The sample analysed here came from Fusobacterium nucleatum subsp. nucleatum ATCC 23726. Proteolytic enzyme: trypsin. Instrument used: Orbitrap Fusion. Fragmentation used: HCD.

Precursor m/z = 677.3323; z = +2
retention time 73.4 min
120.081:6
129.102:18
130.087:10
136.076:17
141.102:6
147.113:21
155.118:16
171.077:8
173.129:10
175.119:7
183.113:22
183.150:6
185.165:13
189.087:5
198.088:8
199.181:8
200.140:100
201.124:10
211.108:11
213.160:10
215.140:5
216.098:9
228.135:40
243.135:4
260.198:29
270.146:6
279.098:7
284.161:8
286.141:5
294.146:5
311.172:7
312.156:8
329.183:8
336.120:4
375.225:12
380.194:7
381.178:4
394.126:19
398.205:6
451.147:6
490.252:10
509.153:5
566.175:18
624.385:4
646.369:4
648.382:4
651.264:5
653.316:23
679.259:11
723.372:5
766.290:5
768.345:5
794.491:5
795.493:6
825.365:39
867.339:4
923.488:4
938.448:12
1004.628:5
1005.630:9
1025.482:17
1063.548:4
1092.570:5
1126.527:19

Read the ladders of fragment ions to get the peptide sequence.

Precursor neutral mass is 1352.650 Da (m/z 677.3323, charge state 2+).

Reading from the C-terminal end, the y series starts at water plus a proton (19.018):
y1 147.113: +128.095 = K
y2 260.198: +113.085 = L/I
y3 375.225: +115.027 = D
y4 490.252: +115.027 = D
y5 653.316: +163.064 = Y
y6 768.345: +115.029 = D
y7 825.365: +57.020 = G
y8 938.448: +113.083 = L/I
y9 1025.482: +87.034 = S
y10 1126.527: +101.045 = T
Last y -> MH+ (whole peptide): 227.13 = maybe A + R, or L/I + N, or Q + V; order not shown

b series from the N-terminal end, starting value H+ (1.007):
b2 228.135: +227.128 = maybe A + R, or L/I + N, or Q + V; order not shown
b3 329.183: +101.048 = T

These steps get as far as {227.128}TSLGDYDDLK, leaving the gaps open. Any L could be I.

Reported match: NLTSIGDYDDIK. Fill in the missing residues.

227.128 = NL (calculated 227.127)
Peptide mass: 1352.646 Da (calculated).

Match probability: 99%
Fragment matches: 200.140 -> a2; 228.135 -> b2; 825.365 -> y7; 260.198 -> y2; 653.316 -> y5; 183.113 -> int SI-H2O; 147.113 -> y1; 394.126 -> int DYD; 1126.527 -> y10; 129.102 -> y1-H2O; 1025.482 -> y9; 136.076 -> Imm-Y; 375.225 -> y3; 938.448 -> y8; 211.108 -> b2-NH3; 130.087 -> y1-NH3; 201.124 -> int SI; 490.252 -> y4; 173.129 -> int SI-CO; 329.183 -> b3; 312.156 -> b3-NH3; 171.077 -> int TS-H2O; 279.098 -> int DY; 311.172 -> b3-H2O; 398.205 -> b4-H2O; 451.147 -> int GDYD; 509.153 -> int DYDD; 215.140 -> int LT; 189.087 -> int TS; 768.345 -> y6; 286.141 -> int IGD; 336.120 -> int GDY